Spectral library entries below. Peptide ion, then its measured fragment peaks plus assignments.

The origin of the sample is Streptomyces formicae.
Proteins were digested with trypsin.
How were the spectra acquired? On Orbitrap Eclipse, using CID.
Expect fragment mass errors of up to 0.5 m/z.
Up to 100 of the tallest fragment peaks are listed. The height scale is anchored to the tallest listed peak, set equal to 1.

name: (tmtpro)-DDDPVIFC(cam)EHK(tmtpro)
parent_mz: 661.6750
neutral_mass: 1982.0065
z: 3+
mz: [294.58,323.19,374.05,374.65,388.30,423.66,437.17,439.32,451.29,480.27,506.80,507.18,512.79,513.24,533.24,535.09,535.44,541.61,542.34,566.85,569.24,569.83,570.38,575.16,575.63,585.85,588.37,589.38,605.77,606.25,610.89,611.47,623.86,631.52,635.35,644.17,646.24,647.02,650.24,651.22,652.54,653.05,667.35,667.91,699.34,704.37,711.85,712.35,712.97,717.06,717.50,724.84,747.38,747.88,752.80,766.84,767.40,772.39,772.91,773.39,774.32,775.76,776.27,780.87,781.80,805.15,816.45,823.76,828.16,828.70,829.26,829.75,830.17,830.47,830.82,846.39,847.42,851.56,877.46,877.92,888.47,905.79,911.61,912.04,912.41,912.85,913.34,913.87,914.41,914.90,927.83,945.47,959.46,960.43,1024.41,1025.54,1106.55,1107.48,1395.66,1396.57]
y: [0.26,0.09,0.16,0.09,0.12,0.09,0.09,0.19,0.67,0.20,0.10,0.08,0.39,0.15,0.09,0.07,0.08,0.08,0.13,0.23,0.30,0.08,0.07,0.09,0.14,0.07,0.46,0.09,0.18,0.28,0.16,0.13,0.08,0.19,0.07,0.07,0.19,0.13,1.00,0.07,0.13,0.09,0.20,0.25,0.07,0.07,0.13,0.09,0.13,0.28,0.25,0.13,0.14,0.09,0.18,0.16,0.14,0.09,0.07,0.10,0.38,0.21,0.10,0.15,0.12,0.06,0.10,0.10,0.22,0.41,0.48,0.23,0.37,0.18,0.12,0.51,0.17,0.07,0.48,0.16,0.07,0.08,0.10,0.14,0.15,0.14,0.23,0.44,0.85,0.58,0.07,0.11,0.34,0.13,0.24,0.11,0.12,0.07,0.17,0.07]
annotation: [null,null,null,null,null,"b5^2+",null,"y4^2+ or y8-18^3+","y1","b6^2+",null,"a2","y5^2+",null,null,null,"b2",null,null,null,"y6^2+",null,null,null,null,null,"y2","y2 M+1",null,null,null,null,null,null,null,null,null,null,"b3","b3 M+1",null,null,"y8^2+",null,"y3-18",null,null,null,null,null,"y3","y9^2+","b4",null,null,"b10^2+",null,null,null,null,null,null,null,null,null,null,null,null,null,null,null,null,null,null,null,"b5","b5 M+1",null,"y4",null,null,null,null,null,null,null,null,null,null,null,null,null,"b6","b6 M+1","y5","y5 M+1","b7","b7 M+1","b9","b9 M+1"]
Probability correct: 99%

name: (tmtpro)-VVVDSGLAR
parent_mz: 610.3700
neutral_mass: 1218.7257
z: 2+
mz: [175.17,230.04,230.98,305.24,323.26,337.16,341.16,342.21,355.13,359.18,360.25,376.26,393.78,404.33,422.20,422.65,433.09,433.40,450.61,451.31,459.71,463.31,464.68,484.95,486.20,489.29,503.32,504.48,523.32,546.19,550.15,560.96,566.32,575.16,575.63,579.34,584.24,588.87,589.25,589.63,592.34,593.10,594.31,596.38,598.23,599.51,601.27,601.82,602.31,604.28,623.85,633.26,647.35,663.37,674.27,701.87,711.02,717.42,718.15,718.59,732.44,738.27,752.26,762.29,768.26,776.49,780.35,787.44,788.70,799.28,816.44,833.36,834.92,835.35,837.11,837.50,837.95,861.44,862.43,900.33,915.43,974.51,987.39,988.53,990.46,1027.63,1045.48,1046.54,1058.60,1059.56,1060.54,1061.52,1062.57,1063.54,1064.56,1065.55,1066.51,1088.57,1090.58,1092.55]
y: [0.02,0.02,0.02,0.04,0.03,0.02,0.02,0.06,0.09,0.36,0.02,0.04,0.02,0.13,0.03,0.02,0.04,0.06,0.03,0.09,0.02,0.02,0.02,0.02,0.02,0.03,1.00,0.07,0.04,0.12,0.05,0.05,0.07,0.27,0.13,0.05,0.16,0.10,0.09,0.09,0.09,0.12,0.05,0.06,0.06,0.05,0.45,0.15,0.06,0.03,0.02,0.02,0.02,0.02,0.05,0.02,0.02,0.85,0.05,0.05,0.08,0.02,0.02,0.06,0.02,0.02,0.02,0.10,0.02,0.02,0.15,0.03,0.03,0.02,0.04,0.02,0.03,0.64,0.08,0.03,0.02,0.06,0.02,0.02,0.09,0.02,0.16,0.04,0.12,0.39,0.19,0.21,0.40,0.40,0.49,0.25,0.02,0.04,0.02,0.02]
annotation: ["y1",null,null,null,null,null,"y3-18","y3-17",null,"y3","y3 M+1","a1",null,"b1",null,null,null,null,null,null,null,null,null,null,null,null,"b2 or y5",null,null,null,null,null,null,null,null,null,"b3-18",null,null,null,null,null,null,null,null,null,"precursor-18^2+",null,null,null,null,null,null,null,null,null,null,"y7 or b4",null,null,null,null,null,null,null,"a5",null,null,null,null,"y8",null,null,null,null,null,null,"b6","b6 M+1",null,null,"b7",null,null,null,"b8-18","b8","b8 M+1",null,null,null,null,null,null,null,null,null,null,null,null]
Probability correct: 99%

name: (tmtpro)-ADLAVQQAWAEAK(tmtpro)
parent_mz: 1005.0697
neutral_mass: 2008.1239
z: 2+
mz: [376.33,451.30,491.31,492.20,522.34,601.39,604.30,625.37,626.36,629.43,633.36,651.40,675.37,676.27,722.41,723.18,723.60,746.61,757.42,774.51,775.35,791.49,852.88,858.43,886.53,902.56,903.50,908.49,909.49,919.47,960.41,961.49,970.13,974.95,978.96,979.58,980.60,987.32,988.97,996.05,996.42,1030.54,1031.48,1049.52,1090.56,1101.61,1102.58,1106.57,1107.58,1108.63,1123.49,1124.48,1217.62,1218.60,1235.62,1236.56,1252.49,1253.52,1259.66,1269.62,1287.69,1288.56,1334.71,1335.66,1358.69,1359.62,1363.59,1380.38,1384.68,1385.64,1405.72,1406.65,1487.75,1488.74,1518.82,1519.71,1531.73,1536.66,1558.78,1559.65,1630.79,1633.82,1704.84,1776.89,1777.75,1779.80,1780.23,1780.82,1830.81,1831.89,1834.85,1847.90,1848.83,1849.85,1850.84,1851.85,1852.84,1853.87,1854.86,1855.76]
y: [0.10,0.32,0.49,0.08,0.39,0.06,0.33,0.57,0.15,0.09,0.07,0.35,0.67,0.10,0.66,0.07,0.05,0.07,0.12,0.72,0.11,0.07,0.06,0.08,0.25,0.46,0.09,0.64,0.09,0.06,0.08,0.10,0.05,0.20,0.05,0.52,0.12,0.11,0.06,0.07,0.10,0.32,0.13,0.08,0.12,0.71,0.24,0.08,0.37,0.10,0.21,0.09,0.10,0.21,0.62,0.21,0.11,0.05,0.12,0.10,0.48,0.18,0.49,0.12,0.45,0.14,0.07,0.06,0.59,0.26,0.41,0.11,0.49,0.18,0.49,0.14,0.06,0.08,0.46,0.10,0.11,0.17,0.09,0.12,0.10,0.12,0.06,0.07,0.07,0.09,0.08,0.48,1.00,0.68,0.37,0.45,0.47,0.46,0.31,0.13]
annotation: ["b1","y1","b2","b2 M+1","y2",null,"b3",null,null,null,"y3-18","y3","b4","b4 M+1","y4",null,null,null,"b5-17","b5","b5 M+1",null,null,null,null,"b6","b6 M+1","y5","y5 M+1",null,null,"y6-18",null,null,null,"y6","y6 M+1",null,null,"precursor-18^2+",null,"b7","b7 M+1",null,"y7-17","b8","b8 M+1",null,"y7","y7 M+1",null,null,"y8-18","y8-17","y8","y8 M+1",null,null,"a9","b9-18","b9","b9 M+1","y9","y9 M+1","b10","b10 M+1",null,null,null,null,"y10","y10 M+1","b11","b11 M+1","y11","y11 M+1",null,null,"b12","b12 M+1",null,"y12",null,null,null,null,null,null,null,null,null,null,null,null,null,null,null,null,null,null]
Probability correct: 99%

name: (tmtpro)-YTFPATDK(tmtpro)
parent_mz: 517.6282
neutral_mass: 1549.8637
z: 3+
mz: [217.08,270.09,289.07,325.15,333.69,334.16,334.60,344.79,349.61,350.06,358.56,359.02,367.14,383.97,385.11,388.15,404.25,407.30,408.84,409.25,409.73,418.21,418.75,420.19,442.65,443.26,451.31,468.33,473.05,478.78,479.27,484.40,484.96,491.73,493.22,493.78,502.74,503.25,503.82,505.57,505.99,506.52,506.90,508.25,508.71,511.68,541.73,542.32,548.30,549.37,550.75,551.24,566.35,566.86,567.38,569.28,643.26,651.88,652.44,655.15,660.92,667.10,667.42,668.39,691.07,696.10,697.43,698.17,698.58,699.19,703.43,708.97,715.47,715.98,716.41,717.45,718.40,719.26,720.40,738.29,817.47,818.40,835.25,884.46,885.44]
y: [0.01,0.01,0.01,0.03,0.01,0.23,0.04,0.01,0.02,0.01,0.02,0.01,0.02,0.01,0.04,0.02,0.04,0.18,0.04,1.00,0.26,0.65,0.16,0.03,0.19,0.06,0.23,0.06,0.03,0.07,0.05,0.10,0.04,0.03,0.31,0.11,0.01,0.01,0.01,0.17,0.07,0.02,0.01,0.04,0.06,0.54,0.05,0.04,0.01,0.01,0.05,0.04,0.30,0.03,0.03,0.06,0.01,0.04,0.02,0.01,0.03,0.01,0.14,0.03,0.01,0.01,0.02,0.02,0.01,0.01,0.01,0.01,0.03,0.02,0.76,0.32,0.01,0.01,0.06,0.01,0.03,0.01,0.01,0.11,0.04]
annotation: [null,null,null,null,null,"y3^2+",null,null,null,null,null,null,null,null,null,null,null,"b4^2+",null,"y5-18^2+",null,"y5^2+",null,null,"b5^2+",null,"y1","b1",null,null,null,"b6-18^2+",null,"y6^2+","b6^2+",null,null,null,null,null,null,null,null,null,null,"precursor-18^3+",null,null,null,null,"b7^2+",null,"y2",null,null,"b2",null,null,null,null,null,null,"y3","y3 M+1",null,null,null,null,null,null,null,null,null,null,"b3","b3 M+1",null,null,"y4-18",null,"y5-18","y5-18 M+1",null,"b5","b5 M+1"]
Probability correct: 99%

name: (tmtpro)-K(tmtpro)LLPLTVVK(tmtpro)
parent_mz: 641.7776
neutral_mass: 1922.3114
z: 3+
mz: [369.30,425.81,426.35,450.18,451.37,452.47,468.38,480.82,481.76,482.35,482.97,485.21,489.20,549.05,550.38,551.26,562.15,566.04,567.32,568.19,577.16,577.82,581.27,585.27,586.82,587.37,588.00,589.32,592.52,593.11,595.64,597.34,598.01,600.92,601.42,601.81,606.33,606.75,607.41,615.37,615.91,620.41,620.93,623.62,623.97,624.44,631.64,632.83,649.52,664.09,678.50,687.33,688.13,705.27,705.79,719.40,719.92,737.02,737.51,750.43,750.74,751.52,761.88,762.41,763.34,769.29,774.68,797.85,803.18,803.50,804.50,825.18,826.96,847.66,848.05,850.52,860.51,873.44,874.55,875.19,881.96,882.56,883.03,883.53,884.07,884.57,885.10,885.59,942.55,959.69,960.70,961.70,963.67,964.61,1036.37,1073.65,1121.65,1122.68,1126.58,1127.65]
y: [0.07,0.16,0.06,0.02,0.19,0.02,0.09,0.05,0.07,1.00,0.22,0.04,0.03,0.04,0.26,0.05,0.06,0.08,0.05,0.04,0.04,0.06,0.06,0.05,0.04,0.21,0.12,0.13,0.13,0.04,0.04,0.04,0.05,0.10,0.14,0.10,0.06,0.09,0.06,0.09,0.23,0.08,0.06,0.05,0.11,0.16,0.06,0.22,0.07,0.07,0.10,0.09,0.07,0.05,0.04,0.05,0.08,0.10,0.06,0.08,0.04,0.03,0.03,0.03,0.03,0.04,0.04,0.03,0.04,0.04,0.03,0.03,0.03,0.06,0.04,0.04,0.04,0.03,0.04,0.04,0.29,0.18,0.12,0.39,0.25,0.20,0.19,0.05,0.03,0.02,0.46,0.10,0.08,0.04,0.02,0.03,0.02,0.04,0.03,0.04]
annotation: [null,"b2^2+",null,null,"y1","y1 M+1",null,null,null,"b3^2+",null,null,null,null,"y2","y2 M+1",null,null,null,null,null,null,null,null,null,"b5^2+",null,null,null,null,null,null,null,null,null,null,null,null,null,null,null,null,null,null,null,null,null,null,"y3",null,"b7-18^2+",null,null,null,null,null,null,"b8^2+","b1","y4",null,null,null,null,null,null,null,null,null,null,null,null,null,null,null,null,null,null,null,null,null,null,null,null,null,null,null,null,null,null,"y6","y6 M+1","b3","b3 M+1",null,"y7",null,null,null,null]
Probability correct: 99%